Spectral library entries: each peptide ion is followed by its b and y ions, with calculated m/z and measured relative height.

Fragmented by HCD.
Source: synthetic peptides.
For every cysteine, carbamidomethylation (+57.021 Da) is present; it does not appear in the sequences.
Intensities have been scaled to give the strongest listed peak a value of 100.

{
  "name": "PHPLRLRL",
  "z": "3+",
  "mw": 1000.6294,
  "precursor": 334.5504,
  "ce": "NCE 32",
  "mz": [132.102, 235.119, 279.198, 288.203, 335.740, 384.266, 401.287, 435.775, 452.796, 557.388, 670.472, 767.525],
  "i": [2, 49, 7, 7, 5, 100, 8, 3, 30, 3, 2, 6],
  "annotation": ["y1", "b2", "y4^2", "y2", "y5^2", "y6^2", "y3", "b7^2", "y7^2", "y4", "y5", "y6"]
}

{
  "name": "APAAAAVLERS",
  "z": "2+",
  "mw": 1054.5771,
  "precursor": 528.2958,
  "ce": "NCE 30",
  "mz": [106.050, 169.097, 240.134, 262.151, 311.171, 382.208, 391.194, 453.246, 475.775, 492.777, 504.278, 552.314, 603.346, 665.398, 674.383, 745.420, 816.457, 887.495, 984.547],
  "i": [2, 53, 61, 7, 52, 32, 11, 13, 5, 100, 31, 6, 38, 2, 70, 74, 62, 73, 4],
  "annotation": ["y1", "b2", "b3", "y2", "b4", "b5", "y3", "b6", "b10^2", "y10^2", "y4", "b7", "y5", "b8", "y6", "y7", "y8", "y9", "y10"]
}

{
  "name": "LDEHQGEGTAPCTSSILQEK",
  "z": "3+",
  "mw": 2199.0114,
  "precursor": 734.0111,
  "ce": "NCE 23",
  "mz": [147.113, 276.155, 404.214, 484.209, 517.298, 519.728, 568.254, 581.792, 617.311, 623.278, 630.382, 648.270, 698.794, 717.414, 742.310, 804.446, 809.342, 866.364, 898.910, 905.494, 967.412, 1027.460, 1038.449, 1065.525, 1162.577],
  "i": [1, 2, 2, 3, 4, 11, 2, 100, 8, 1, 2, 2, 2, 4, 1, 6, 3, 1, 1, 8, 5, 1, 36, 4, 21],
  "annotation": ["y1", "y2", "y3", "b9^2", "y4", "b10^2", "b11^2", "y10^2", "y11^2", "b5", "y5", "b12^2", "b13^2", "y6", "b14^2", "y7", "b7", "b8", "b17^2", "y8", "b9", "b19^2", "b10", "y9", "y10"]
}

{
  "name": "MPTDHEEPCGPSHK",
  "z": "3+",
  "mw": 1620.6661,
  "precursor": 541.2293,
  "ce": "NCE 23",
  "mz": [147.113, 229.101, 356.142, 391.684, 420.663, 468.257, 469.190, 520.727, 525.278, 549.205, 582.234, 589.256, 646.770, 685.309, 697.294, 738.288, 745.820, 782.361, 840.319],
  "i": [2, 2, 1, 22, 12, 2, 2, 2, 4, 4, 2, 4, 2, 3, 18, 2, 100, 11, 11],
  "annotation": ["y1", "b2", "b6^2", "y7^2", "b7^2", "y4", "b8^2", "y9^2", "y5", "b9^2", "b5", "y10^2", "y11^2", "y6", "y12^2", "b13^2", "y13^2", "y7", "b7"]
}

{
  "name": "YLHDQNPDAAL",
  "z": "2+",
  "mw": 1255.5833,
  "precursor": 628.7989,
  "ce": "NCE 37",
  "mz": [132.102, 203.139, 274.176, 277.155, 329.153, 386.175, 414.214, 434.701, 486.256, 492.215, 527.733, 529.241, 563.252, 657.299, 771.342, 843.384, 868.395, 983.422, 1054.459, 1125.496],
  "i": [49, 35, 2, 2, 1, 8, 23, 7, 5, 17, 3, 21, 3, 28, 100, 3, 2, 29, 17, 3],
  "annotation": ["y1", "y2", "y3", "b2", "b5^2", "b6^2", "b3", "b7^2", "y5", "b8^2", "b9^2", "b4", "b10^2", "b5", "b6", "y8", "b7", "b8", "b9", "b10"]
}

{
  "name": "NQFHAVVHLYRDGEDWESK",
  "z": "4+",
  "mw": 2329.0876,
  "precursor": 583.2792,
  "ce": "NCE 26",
  "mz": [234.145, 243.109, 467.238, 512.236, 594.617, 601.960, 642.778, 647.646, 696.669, 697.342, 699.320, 699.657, 767.850, 902.437],
  "i": [27, 20, 13, 13, 13, 7, 7, 47, 100, 47, 27, 27, 13, 13],
  "annotation": ["y2", "b2", "b8^2", "y12^3", "b15^3", "y15^3", "y10^2", "y16^3", "y17^3", "b6", "y11^2", "b17^3", "y12^2", "y15^2"]
}

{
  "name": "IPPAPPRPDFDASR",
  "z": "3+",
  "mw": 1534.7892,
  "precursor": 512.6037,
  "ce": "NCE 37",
  "mz": [175.119, 211.144, 333.188, 530.762, 579.289, 595.283, 614.807, 663.333, 711.860, 807.363],
  "i": [7, 6, 19, 6, 40, 10, 16, 100, 5, 6],
  "annotation": ["y1", "b2", "y3", "y9^2", "y10^2", "y5", "y11^2", "y12^2", "y13^2", "y7"]
}

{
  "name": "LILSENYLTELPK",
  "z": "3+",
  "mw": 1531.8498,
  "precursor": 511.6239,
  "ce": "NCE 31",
  "mz": [147.113, 227.175, 244.166, 340.259, 357.250, 427.292, 486.292, 587.340, 597.306, 670.377, 700.424, 833.440, 863.487, 977.530, 1106.573, 1176.615, 1193.605],
  "i": [18, 100, 99, 8, 35, 3, 7, 28, 8, 8, 22, 4, 13, 10, 5, 20, 7],
  "annotation": ["y1", "b2", "y2", "b3", "y3", "b4", "y4", "y5", "y10^2", "b6", "y6", "b7", "y7", "y8", "y9", "b10", "y10"]
}

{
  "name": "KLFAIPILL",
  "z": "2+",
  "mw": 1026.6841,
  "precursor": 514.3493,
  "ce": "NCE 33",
  "mz": [132.102, 242.186, 245.186, 287.192, 335.718, 389.255, 455.323, 460.292, 573.376, 670.429, 783.513, 896.597],
  "i": [27, 4, 50, 2, 7, 5, 12, 13, 100, 32, 92, 14],
  "annotation": ["y1", "b2", "y2", "b5^2", "b6^2", "b3", "y4", "b4", "b5", "b6", "b7", "b8"]
}

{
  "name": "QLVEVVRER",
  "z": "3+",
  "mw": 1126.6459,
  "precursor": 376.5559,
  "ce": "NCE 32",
  "mz": [175.119, 230.635, 280.169, 304.162, 329.703, 394.225, 443.759, 460.263, 477.274, 500.301, 559.331, 658.399, 787.442],
  "i": [15, 1, 6, 6, 35, 69, 100, 1, 2, 13, 2, 2, 2],
  "annotation": ["y1", "y3^2", "y4^2", "y2", "y5^2", "y6^2", "y7^2", "y3", "b8^2", "y8^2", "y4", "y5", "y6"]
}

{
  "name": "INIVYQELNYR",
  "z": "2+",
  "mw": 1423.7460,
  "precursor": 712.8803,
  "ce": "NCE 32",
  "mz": [175.119, 228.134, 338.182, 341.218, 440.287, 452.225, 565.309, 694.352, 822.410, 985.474, 1084.542, 1197.626, 1311.669],
  "i": [11, 100, 5, 39, 4, 6, 13, 20, 31, 99, 70, 21, 7],
  "annotation": ["y1", "b2", "y2", "b3", "b4", "y3", "y4", "y5", "y6", "y7", "y8", "y9", "y10"]
}

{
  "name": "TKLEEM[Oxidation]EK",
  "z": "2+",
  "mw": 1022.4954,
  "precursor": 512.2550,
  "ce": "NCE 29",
  "mz": [147.113, 230.150, 276.155, 343.234, 423.191, 461.731, 472.277, 552.233, 681.276, 794.360],
  "i": [7, 33, 1, 9, 6, 21, 1, 9, 30, 100],
  "annotation": ["y1", "b2", "y2", "b3", "y3", "y7^2", "b4", "y4", "y5", "y6"]
}

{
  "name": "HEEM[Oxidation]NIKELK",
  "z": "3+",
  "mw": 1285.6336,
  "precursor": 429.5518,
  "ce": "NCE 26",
  "mz": [147.113, 259.171, 260.197, 267.109, 272.097, 315.713, 329.118, 385.661, 389.239, 396.151, 446.252, 449.708, 510.773, 514.229, 517.334, 543.187, 570.771, 575.295, 630.419, 657.230, 744.461, 770.314, 898.409],
  "i": [43, 4, 83, 24, 10, 9, 10, 2, 19, 19, 7, 4, 15, 100, 60, 18, 27, 27, 12, 41, 6, 43, 6],
  "annotation": ["y1", "y4^2", "y2", "b2", "b4^2", "y5^2", "b5^2", "b6^2", "y3", "b3", "y7^2", "b7^2", "y8^2", "b8^2", "y4", "b4", "b9^2", "y9^2", "y5", "b5", "y6", "b6", "b7"]
}

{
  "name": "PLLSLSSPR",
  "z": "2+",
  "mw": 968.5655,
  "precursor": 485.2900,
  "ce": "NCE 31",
  "mz": [175.119, 211.144, 272.172, 280.164, 324.228, 359.204, 411.260, 446.236, 559.320, 646.352, 759.436, 872.520],
  "i": [4, 63, 3, 1, 10, 5, 4, 20, 17, 66, 100, 27],
  "annotation": ["y1", "b2", "y2", "y5^2", "b3", "y3", "b4", "y4", "y5", "y6", "y7", "y8"]
}